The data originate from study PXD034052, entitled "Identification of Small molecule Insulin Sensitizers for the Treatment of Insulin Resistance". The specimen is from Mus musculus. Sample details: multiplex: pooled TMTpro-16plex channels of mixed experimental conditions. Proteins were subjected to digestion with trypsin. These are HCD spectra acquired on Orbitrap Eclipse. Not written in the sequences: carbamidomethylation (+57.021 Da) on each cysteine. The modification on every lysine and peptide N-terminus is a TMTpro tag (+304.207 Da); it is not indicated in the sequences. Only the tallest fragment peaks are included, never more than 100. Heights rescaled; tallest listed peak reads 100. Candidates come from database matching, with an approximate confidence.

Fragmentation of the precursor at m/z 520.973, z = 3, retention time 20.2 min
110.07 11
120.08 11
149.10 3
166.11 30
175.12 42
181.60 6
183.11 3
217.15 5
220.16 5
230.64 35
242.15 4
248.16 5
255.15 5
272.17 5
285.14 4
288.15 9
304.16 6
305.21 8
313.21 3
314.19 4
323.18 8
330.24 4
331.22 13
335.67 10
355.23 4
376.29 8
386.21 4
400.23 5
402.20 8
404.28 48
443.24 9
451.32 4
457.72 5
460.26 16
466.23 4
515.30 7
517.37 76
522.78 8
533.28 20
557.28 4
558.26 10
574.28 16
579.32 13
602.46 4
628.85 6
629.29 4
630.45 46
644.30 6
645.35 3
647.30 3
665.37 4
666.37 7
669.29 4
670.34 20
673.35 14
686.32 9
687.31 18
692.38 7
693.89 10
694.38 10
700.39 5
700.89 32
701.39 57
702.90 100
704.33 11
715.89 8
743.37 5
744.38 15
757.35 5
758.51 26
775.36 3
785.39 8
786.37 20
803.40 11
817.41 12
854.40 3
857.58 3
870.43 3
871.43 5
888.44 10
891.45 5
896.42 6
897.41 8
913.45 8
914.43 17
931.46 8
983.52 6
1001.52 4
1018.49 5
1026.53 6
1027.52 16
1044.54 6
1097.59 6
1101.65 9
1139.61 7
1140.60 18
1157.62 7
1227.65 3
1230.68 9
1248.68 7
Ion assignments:
mz,ion
175.12,y1
331.22,y2
166.11,y2²⁺
460.26,y3
230.64,y3²⁺
288.15,y4²⁺
704.33,y5
803.40,y6
402.20,y6²⁺
931.46,y7
466.23,y7²⁺
1044.54,y8
522.78,y8²⁺
1157.62,y9
579.32,y9²⁺
404.28,b1
517.37,b2
630.45,b3
758.51,b4
857.58,b5
1101.65,b7
1230.68,b8
313.21,y2-H2O
314.19,y2-NH3
443.24,y3-NH3
557.28,y4-H2O
558.26,y4-NH3
686.32,y5-H2O
687.31,y5-NH3
785.39,y6-H2O
786.37,y6-NH3
913.45,y7-H2O
914.43,y7-NH3
457.72,y7-NH3²⁺
1026.53,y8-H2O
1027.52,y8-NH3
1139.61,y9-H2O
1140.60,y9-NH3
376.29,a1
602.46,a3
515.30,precursor-NH3³⁺
242.15,int(LQ)
355.23,int(LLQ)
305.21,cleaved tag
Proposed sequence: VLLQVEDERR (confident)
Modified residues: only the fixed ones
Chemical formula: C61[13C]7H118N18[15N]2O21
Monoisotopic mass: 1559.8956 Da
Backbone bonds with an ion: 9 of 9
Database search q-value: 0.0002
From protein: Myosin-9 (Myh9, Q8VDD5)
Species: Mus musculus
Measured neutral mass: 1559.897 Da
Cleavage: one end was not made by the enzyme
Stretches of unproven order: none